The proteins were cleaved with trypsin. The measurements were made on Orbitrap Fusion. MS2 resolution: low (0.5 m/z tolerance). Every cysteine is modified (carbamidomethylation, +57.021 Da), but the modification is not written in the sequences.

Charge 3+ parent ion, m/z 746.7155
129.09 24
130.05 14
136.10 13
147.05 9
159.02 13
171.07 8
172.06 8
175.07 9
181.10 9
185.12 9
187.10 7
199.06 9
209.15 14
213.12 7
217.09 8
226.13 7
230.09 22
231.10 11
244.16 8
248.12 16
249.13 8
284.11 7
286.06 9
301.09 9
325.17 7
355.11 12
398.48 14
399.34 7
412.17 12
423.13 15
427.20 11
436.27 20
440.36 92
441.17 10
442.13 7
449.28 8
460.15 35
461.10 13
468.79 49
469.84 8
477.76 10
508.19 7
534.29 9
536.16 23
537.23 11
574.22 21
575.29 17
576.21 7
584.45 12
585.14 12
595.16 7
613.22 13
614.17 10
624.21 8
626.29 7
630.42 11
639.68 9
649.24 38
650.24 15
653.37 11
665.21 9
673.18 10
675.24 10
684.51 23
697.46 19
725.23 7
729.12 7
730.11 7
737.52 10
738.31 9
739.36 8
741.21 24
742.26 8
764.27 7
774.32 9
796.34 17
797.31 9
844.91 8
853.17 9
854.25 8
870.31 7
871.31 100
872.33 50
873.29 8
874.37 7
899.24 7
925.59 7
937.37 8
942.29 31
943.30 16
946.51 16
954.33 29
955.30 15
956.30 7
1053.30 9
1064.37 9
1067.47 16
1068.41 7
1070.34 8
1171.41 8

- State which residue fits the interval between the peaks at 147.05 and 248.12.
  That is a gap of 101.07, so it matches threonine (T) (residue mass 101.05).

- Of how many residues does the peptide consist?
  It contains 21 residues.

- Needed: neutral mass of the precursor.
  First m/z − 1.00728, then × 3: 2237.125 Da.

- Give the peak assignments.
  y1 147.05
a2 181.10
b2 209.15
y2-H2O 230.09
y2 248.12
b6++ 325.17
b4 423.13
y8++ 436.27
b8++ 449.28
y4 460.15
y4 M+1 461.10
b9-H2O++ 468.79
b9++ 477.76
a5 508.19
b10++ 534.29
b5 536.16
y5 574.22
b6 649.24
b6 M+1 650.24
y6 673.18
b13-H2O++ 675.24
b13++ 684.51
y7 774.32
b7 796.34
b7 M+1 797.31
y8 871.31
y8 M+1 872.33
y9 942.29
y9 M+1 943.30
b9 954.33
b9 M+1 955.30
b10 1067.47
b10 M+1 1068.41
y11 1171.41

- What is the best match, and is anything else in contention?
  HADVLIM(+15.99)TGLTQAPTVNPDTK (confidence 0.90)

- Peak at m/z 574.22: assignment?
  m/z 574.22 is identified as y5, representing the last 5 residues (NPDTK), charge 1+.

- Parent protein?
  Integrator complex subunit 9 (IntS9, Q95TS5, Drosophila melanogaster), residues 256 to 276.

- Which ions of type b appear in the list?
  b2, b4, b5, b6, b7, b8, b9, b10 and b13.

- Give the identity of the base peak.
  At m/z 871.31: y8, corresponding to the last 8 residues (PTVNPDTK), charge 1+.